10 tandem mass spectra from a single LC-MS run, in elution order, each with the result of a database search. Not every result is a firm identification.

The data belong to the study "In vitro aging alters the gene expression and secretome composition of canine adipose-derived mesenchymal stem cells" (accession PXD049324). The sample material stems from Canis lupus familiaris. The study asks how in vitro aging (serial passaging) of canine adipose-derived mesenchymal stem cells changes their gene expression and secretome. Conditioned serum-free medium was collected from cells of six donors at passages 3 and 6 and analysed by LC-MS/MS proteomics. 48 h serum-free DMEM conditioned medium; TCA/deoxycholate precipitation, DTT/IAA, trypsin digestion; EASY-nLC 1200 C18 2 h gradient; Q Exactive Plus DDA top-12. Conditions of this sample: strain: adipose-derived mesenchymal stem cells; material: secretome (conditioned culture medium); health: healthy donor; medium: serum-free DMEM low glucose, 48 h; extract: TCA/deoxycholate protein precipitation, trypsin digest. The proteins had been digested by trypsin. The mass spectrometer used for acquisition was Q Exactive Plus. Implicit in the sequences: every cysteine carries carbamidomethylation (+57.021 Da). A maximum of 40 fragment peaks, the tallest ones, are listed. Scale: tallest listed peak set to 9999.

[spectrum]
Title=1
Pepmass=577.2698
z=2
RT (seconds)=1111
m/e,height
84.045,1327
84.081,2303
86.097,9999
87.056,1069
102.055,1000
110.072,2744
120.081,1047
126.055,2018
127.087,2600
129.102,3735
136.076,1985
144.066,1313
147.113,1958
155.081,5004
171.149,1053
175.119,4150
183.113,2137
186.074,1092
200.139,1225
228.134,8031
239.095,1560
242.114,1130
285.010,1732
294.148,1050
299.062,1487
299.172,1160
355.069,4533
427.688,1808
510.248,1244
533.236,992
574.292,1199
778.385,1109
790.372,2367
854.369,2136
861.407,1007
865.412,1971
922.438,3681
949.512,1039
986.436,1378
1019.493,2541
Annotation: 84.045 (imm. E-H2O); 84.081 (imm. K-NH3); 86.097 (imm. L/I); 87.056 (imm. N); 102.055 (imm. E); 129.102 (y1-H2O); 136.076 (imm. Y); 147.113 (y1); 200.139 (a2); 228.134 (b2); 294.148 (y2); 299.172 (b3); 427.688 (y7 2+); 790.372 (y7-CH4SO); 854.369 (y7); 861.407 (y8-CH4SO)
Rank 1: LNAPENGYM(ox)K selected as M+1
Probability: 0.25
Neutral mass: 1152.525 Da (M+1 peak)

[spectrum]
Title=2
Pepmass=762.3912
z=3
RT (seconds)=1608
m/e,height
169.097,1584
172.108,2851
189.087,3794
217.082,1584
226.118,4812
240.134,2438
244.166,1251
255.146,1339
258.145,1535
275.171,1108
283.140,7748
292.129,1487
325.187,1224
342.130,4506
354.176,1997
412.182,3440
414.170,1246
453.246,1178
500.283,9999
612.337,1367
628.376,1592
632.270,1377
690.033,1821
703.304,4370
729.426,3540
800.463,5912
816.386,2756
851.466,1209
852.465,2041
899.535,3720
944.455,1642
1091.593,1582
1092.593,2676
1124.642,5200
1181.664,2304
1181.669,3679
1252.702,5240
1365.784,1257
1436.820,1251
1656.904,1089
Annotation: 189.087 (a2); 217.082 (b2); 226.118 (internal PQ); 258.145 (y2-NH3); 275.171 (y2); 283.140 (internal PGQ); 292.129 (internal GYA); 325.187 (internal PQV); 354.176 (internal PQQ); 412.182 (internal EPGQ); 500.283 (y4); 628.376 (y5); 632.270 (internal PGQEGY); 690.033 (y20 3+); 729.426 (y6); 800.463 (y7); 899.535 (y8); 1124.642 (y10); 1181.664 (y11); 1252.702 (y12); 1365.784 (y13); 1436.820 (y14); 1656.904 (y16)
Rank 1: SEPGQEGYAIAGPQVATKPQQK selected as M+1
Probability: 0.99
Modifications: none
Calculated monoisotopic mass: 2283.1495 Da
Bond coverage: 13 of 21
Neutral mass: 2284.152 Da (M+1 peak)

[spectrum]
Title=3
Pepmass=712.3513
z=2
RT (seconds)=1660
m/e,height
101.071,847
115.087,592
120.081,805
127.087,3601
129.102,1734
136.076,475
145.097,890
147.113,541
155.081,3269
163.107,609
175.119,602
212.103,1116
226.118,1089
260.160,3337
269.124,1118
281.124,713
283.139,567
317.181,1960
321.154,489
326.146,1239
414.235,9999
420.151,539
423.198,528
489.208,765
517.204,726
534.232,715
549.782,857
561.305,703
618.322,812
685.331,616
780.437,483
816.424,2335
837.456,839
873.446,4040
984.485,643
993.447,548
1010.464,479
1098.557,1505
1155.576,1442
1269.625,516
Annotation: 101.071 (imm. Q); 120.081 (imm. F); 127.087 (a2); 129.102 (y1-H2O); 147.113 (y1); 155.081 (b2); 212.103 (internal PN); 226.118 (internal PQ); 260.160 (y2); 269.124 (b3); 283.139 (internal GPQ); 317.181 (y3); 326.146 (b4); 414.235 (y4); 423.198 (b5); 534.232 (b6-NH3); 549.782 (y11 2+); 561.305 (y5); 618.322 (y6); 816.424 (y8); 873.446 (y9); 984.485 (y10-NH3); 993.447 (b11-NH3); 1010.464 (b11); 1098.557 (y11); 1155.576 (y12); 1269.625 (y13)
Rank 1: GPNGPQGPTGFPGP(ox)K
Probability: 0.75
Neutral mass: 1422.688 Da

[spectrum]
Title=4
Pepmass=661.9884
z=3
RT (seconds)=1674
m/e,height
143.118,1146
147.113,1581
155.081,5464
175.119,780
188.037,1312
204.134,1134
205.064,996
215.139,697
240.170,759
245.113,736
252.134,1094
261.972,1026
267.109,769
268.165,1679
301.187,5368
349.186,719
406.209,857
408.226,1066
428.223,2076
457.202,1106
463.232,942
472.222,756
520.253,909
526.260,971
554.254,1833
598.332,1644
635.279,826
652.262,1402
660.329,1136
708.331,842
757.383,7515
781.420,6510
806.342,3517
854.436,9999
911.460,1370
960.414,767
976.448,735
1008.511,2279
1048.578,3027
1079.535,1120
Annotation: 143.118 (a2); 147.113 (y1); 155.081 (internal PG); 204.134 (y2); 240.170 (a3); 252.134 (internal PGP); 268.165 (b3); 301.187 (y3); 349.186 (internal PGPP); 406.209 (internal PGPPG); 457.202 (internal PGSSGA); 520.253 (internal PGPPGN); 660.329 (y8); 757.383 (y9); 854.436 (y10); 911.460 (y11); 976.448 (b11); 1008.511 (y12)
Rank 1: GLPGPPGNN(deam)GNPGPPGSSGAPGK
Probability: 0.65
Other possibilities: GLPGPPGN(deam)NGNPGPPGSSGAPGK [0.10]; GLPGPPGNNGN(deam)PGPPGSSGAPGK [0.10]
Same sequence; the site is what is uncertain.
Source protein: Collagen type III alpha 1 chain (COL3A1, A0A8C0MYN9)
Neutral mass: 1982.943 Da

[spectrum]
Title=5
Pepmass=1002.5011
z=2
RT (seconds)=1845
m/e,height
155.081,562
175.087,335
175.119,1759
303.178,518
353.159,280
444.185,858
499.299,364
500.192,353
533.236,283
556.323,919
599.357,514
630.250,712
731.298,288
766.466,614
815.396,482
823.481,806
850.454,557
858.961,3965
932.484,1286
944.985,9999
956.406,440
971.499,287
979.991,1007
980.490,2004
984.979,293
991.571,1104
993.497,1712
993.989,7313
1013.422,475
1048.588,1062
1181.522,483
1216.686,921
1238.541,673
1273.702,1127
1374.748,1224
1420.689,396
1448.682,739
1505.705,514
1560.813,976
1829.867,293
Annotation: 155.081 (internal GP); 175.119 (y1); 303.178 (y3); 444.185 (b4); 499.299 (y5); 556.323 (y6); 630.250 (b6); 731.298 (b7); 766.466 (y8); 823.481 (y9); 850.454 (y19-NH3 2+); 858.961 (y19 2+); 944.985 (y21 2+); 956.406 (b10); 991.571 (y11); 993.497 (parent-H2O 2+); 993.989 (parent-NH3 2+); 1013.422 (b11); 1048.588 (y12); 1181.522 (b13); 1216.686 (y14); 1238.541 (b14); 1273.702 (y15); 1374.748 (y16); 1420.689 (a16); 1448.682 (b16); 1505.705 (b17); 1560.813 (y18); 1829.867 (b21)
Rank 1: N(deam)GDRGETGPAGPAGPIGPVGAR
Probability: 0.99
Modifications: deamidation on N1
Calculated monoisotopic mass: 2002.9821 Da
Bond coverage: 14 of 21
Neutral mass: 2002.988 Da

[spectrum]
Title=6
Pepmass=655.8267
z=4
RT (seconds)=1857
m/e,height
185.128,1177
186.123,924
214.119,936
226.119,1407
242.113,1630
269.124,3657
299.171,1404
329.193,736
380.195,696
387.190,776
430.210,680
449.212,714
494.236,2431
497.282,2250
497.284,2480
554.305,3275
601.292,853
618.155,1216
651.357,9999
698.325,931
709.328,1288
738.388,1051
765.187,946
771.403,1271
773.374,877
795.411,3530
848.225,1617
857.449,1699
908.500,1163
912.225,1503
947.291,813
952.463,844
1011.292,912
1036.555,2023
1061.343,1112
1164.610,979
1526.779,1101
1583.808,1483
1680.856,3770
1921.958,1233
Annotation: 185.128 (internal AI); 226.119 (internal PGA); 242.113 (internal PGS); 269.124 (internal PGN); 299.171 (internal GAIG); 329.193 (y3); 380.195 (internal PGAPG); 494.236 (internal PGNPGA); 497.282 (y5); 554.305 (y6); 651.357 (y7); 698.325 (b8); 738.388 (y8); 795.411 (y9); 908.500 (y10); 1036.555 (y12); 1164.610 (y13); 1526.779 (y17); 1583.808 (y18); 1680.856 (y19); 1921.958 (y22)
Rank 1: GFPGNPGAPGSPGPAGHQGAIGSPGPAGPR selected as M+1
Probability: 0.90
Modifications: none
Calculated monoisotopic mass: 2618.2738 Da
Bond coverage: 13 of 29
Source protein: Collagen type III alpha 1 chain (COL3A1, A0A8C0MYN9)
Neutral mass: 2619.278 Da (M+1 peak)

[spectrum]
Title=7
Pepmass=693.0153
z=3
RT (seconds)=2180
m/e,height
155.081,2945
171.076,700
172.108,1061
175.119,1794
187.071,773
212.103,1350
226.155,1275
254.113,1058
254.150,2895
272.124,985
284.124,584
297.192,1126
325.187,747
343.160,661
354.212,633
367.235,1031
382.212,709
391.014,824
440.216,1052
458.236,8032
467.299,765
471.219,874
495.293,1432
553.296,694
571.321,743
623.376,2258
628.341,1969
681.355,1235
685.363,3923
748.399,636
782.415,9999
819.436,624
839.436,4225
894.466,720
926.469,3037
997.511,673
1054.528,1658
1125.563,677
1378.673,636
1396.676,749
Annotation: 155.081 (internal PG); 171.076 (internal P(ox)G); 175.119 (y1); 187.071 (b2); 212.103 (internal GPG); 254.113 (internal P(ox)GT-H2O); 254.150 (internal PGV); 272.124 (internal P(ox)GT); 284.124 (b3); 325.187 (internal PGGL); 343.160 (internal AP(ox)GT); 367.235 (internal PGVL); 440.216 (b5); 458.236 (y4); 471.219 (internal P(ox)GTAGA); 495.293 (internal PGVLGA); 553.296 (b6); 571.321 (y5); 628.341 (y6); 681.355 (b8); 685.363 (y7); 782.415 (y8); 839.436 (y9); 926.469 (y10); 997.511 (y11); 1054.528 (y12); 1125.563 (y13); 1378.673 (y16-H2O); 1396.676 (y16)
Rank 1: GEPGVLGAP(ox)GTAGASGPGGLPGER
Probability: 0.70
Neutral mass: 2076.024 Da

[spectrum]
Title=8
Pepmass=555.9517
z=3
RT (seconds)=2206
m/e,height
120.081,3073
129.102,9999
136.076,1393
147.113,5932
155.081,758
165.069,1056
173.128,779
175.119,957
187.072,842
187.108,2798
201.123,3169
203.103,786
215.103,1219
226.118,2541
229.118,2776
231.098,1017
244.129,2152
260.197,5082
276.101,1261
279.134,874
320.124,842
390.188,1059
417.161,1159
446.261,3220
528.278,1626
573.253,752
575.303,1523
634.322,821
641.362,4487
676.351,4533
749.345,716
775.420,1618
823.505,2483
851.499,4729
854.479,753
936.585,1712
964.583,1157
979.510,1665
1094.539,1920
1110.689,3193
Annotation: 120.081 (imm. F); 129.102 (y1-H2O); 147.113 (y1); 201.123 (a2); 229.118 (b2); 260.197 (y2); 320.124 (internal DGF); 417.161 (internal TEGE); 446.261 (y4); 575.303 (y5); 676.351 (y6); 775.420 (y7); 979.510 (y9); 1094.539 (y10)
Rank 1: IDVDKDGFVTEGELK selected as M+1
Probability: 0.99
Modifications: none
Calculated monoisotopic mass: 1663.8305 Da
Bond coverage: 9 of 14
Source protein: Calumenin (CALU, A0A8I3S7P9)
Neutral mass: 1664.833 Da (M+1 peak)

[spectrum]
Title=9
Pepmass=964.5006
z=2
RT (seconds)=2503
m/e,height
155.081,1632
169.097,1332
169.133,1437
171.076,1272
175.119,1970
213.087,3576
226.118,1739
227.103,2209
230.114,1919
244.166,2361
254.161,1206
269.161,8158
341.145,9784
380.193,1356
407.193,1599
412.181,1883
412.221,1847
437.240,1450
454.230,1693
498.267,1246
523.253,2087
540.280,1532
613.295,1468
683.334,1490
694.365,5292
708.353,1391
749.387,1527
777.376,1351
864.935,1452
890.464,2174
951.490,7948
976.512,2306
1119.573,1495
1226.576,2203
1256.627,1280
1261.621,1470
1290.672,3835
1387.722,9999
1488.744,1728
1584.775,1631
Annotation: 169.097 (internal AP); 213.087 (internal PD); 226.118 (internal QP); 227.103 (internal PE); 230.114 (internal TQ); 269.161 (y2); 341.145 (internal PDQ); 380.193 (y3-NH3); 412.181 (internal APDQ); 412.221 (b4); 437.240 (internal PPEL); 454.230 (internal PQLD); 498.267 (y4); 523.253 (b5-NH3); 540.280 (b5); 613.295 (y5); 683.334 (internal PQLDTQ); 694.365 (y12 2+); 749.387 (y13-H2O 2+); 951.490 (y8); 976.512 (b9); 1290.672 (y11); 1387.722 (y12)
Rank 1: KAPDQPPELPQLDTQHL selected as M+1
Probability: 0.90
Modifications: none
Calculated monoisotopic mass: 1925.9847 Da
Bond coverage: 7 of 16
Source protein: Nucleobindin-1 (NUCB1, A0A8C0PVG8)
Neutral mass: 1926.987 Da (M+1 peak)

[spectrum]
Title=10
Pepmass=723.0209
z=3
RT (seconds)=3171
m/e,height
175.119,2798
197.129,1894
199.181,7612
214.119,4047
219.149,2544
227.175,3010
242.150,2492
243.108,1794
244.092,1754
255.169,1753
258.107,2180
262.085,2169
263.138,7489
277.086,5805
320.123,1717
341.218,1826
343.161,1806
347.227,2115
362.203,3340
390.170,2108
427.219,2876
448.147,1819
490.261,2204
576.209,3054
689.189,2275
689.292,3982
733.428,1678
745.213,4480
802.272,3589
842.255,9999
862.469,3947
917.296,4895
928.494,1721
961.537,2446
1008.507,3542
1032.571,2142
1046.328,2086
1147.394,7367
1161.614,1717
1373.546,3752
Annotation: 262.085 (b2); 362.203 (y3); 448.147 (b4); 490.261 (y4); 576.209 (b5); 689.292 (b6); 1008.507 (y8)
Rank 1: NM(ox)ADQIVQEIYNQIQSQK selected as M+1
Probability: 0.90
Modifications: oxidation on M2
Calculated monoisotopic mass: 2165.0423 Da
Bond coverage: 7 of 17
Source protein: transketolase (TKT, A0A8P0P403)
Neutral mass: 2166.041 Da (M+1 peak)